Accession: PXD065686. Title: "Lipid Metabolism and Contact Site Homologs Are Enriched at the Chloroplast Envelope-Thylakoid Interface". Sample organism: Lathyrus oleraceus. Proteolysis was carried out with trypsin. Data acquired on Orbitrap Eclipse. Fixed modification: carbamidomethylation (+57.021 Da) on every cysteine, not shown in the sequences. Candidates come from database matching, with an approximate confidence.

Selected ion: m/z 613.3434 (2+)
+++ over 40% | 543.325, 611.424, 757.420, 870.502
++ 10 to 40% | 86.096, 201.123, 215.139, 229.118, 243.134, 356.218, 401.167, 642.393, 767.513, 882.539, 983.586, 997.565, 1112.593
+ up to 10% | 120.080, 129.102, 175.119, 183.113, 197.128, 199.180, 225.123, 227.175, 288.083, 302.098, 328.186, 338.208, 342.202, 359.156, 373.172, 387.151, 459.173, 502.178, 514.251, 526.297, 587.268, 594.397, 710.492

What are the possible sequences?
{"LDN(+0.98)DGVPLLLR": 0.99}

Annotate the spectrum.
175.119 is y1, 611.424 is y5, 710.492 is y6, 767.513 is y7, 882.539 is y8, 997.565 is y9, 1112.593 is y10, 229.118 is b2, 459.173 is b4, 594.397 is y5-NH3, 201.123 is a2, 288.083 is int(N(+0.98)DG), 387.151 is int(N(+0.98)DGV), 86.096 is imm. L/I

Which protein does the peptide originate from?
Protein Ycf2 (ycf2, D5MAH4, Pisum sativum), residues 1559 to 1569; number of other genes with the same peptide: 2.

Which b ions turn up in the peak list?
b2 and b4.